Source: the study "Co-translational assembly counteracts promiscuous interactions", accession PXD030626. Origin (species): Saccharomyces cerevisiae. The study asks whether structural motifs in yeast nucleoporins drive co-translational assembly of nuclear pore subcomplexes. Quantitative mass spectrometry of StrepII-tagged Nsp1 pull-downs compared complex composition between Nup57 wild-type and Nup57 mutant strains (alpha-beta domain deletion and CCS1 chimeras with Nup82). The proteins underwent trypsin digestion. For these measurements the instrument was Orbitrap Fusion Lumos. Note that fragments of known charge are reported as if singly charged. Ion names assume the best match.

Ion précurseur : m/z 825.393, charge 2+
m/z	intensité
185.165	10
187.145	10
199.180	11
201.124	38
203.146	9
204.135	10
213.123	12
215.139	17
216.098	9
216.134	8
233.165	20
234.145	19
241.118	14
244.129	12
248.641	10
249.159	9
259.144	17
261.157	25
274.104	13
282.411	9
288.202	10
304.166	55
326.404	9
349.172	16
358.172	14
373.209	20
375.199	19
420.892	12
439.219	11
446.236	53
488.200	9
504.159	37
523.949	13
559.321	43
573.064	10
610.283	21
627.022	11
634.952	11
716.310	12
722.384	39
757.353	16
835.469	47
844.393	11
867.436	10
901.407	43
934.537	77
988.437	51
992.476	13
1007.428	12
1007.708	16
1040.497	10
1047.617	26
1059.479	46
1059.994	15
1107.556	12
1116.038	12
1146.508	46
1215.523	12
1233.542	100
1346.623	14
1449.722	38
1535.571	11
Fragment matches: [(234.15, "y2 +SK"), (349.17, "y3 +D"), (610.28, "y5 +NF"), (757.35, "y6 +F"), (844.39, "y7 +S"), (901.41, "y8 +G"), (988.44, "y9 +S"), (1059.48, "y10 +A"), (1146.51, "y11 +S"), (1233.54, "y12 +S"), (1346.62, "y13 +L"), (304.17, "b3 +GVF"), (1040.50, "b11"), (216.13, "y2-H2O"), (1215.52, "y12-H2O"), (216.10, "int(ASG)")]
Rank 1: GVFLSSASGSFNFDSK
Match confidence: 0.99
Matched intensity: 35%
Protein: Pro-apoptotic serine protease NMA111 (NMA111, P53920)
Location: 423-438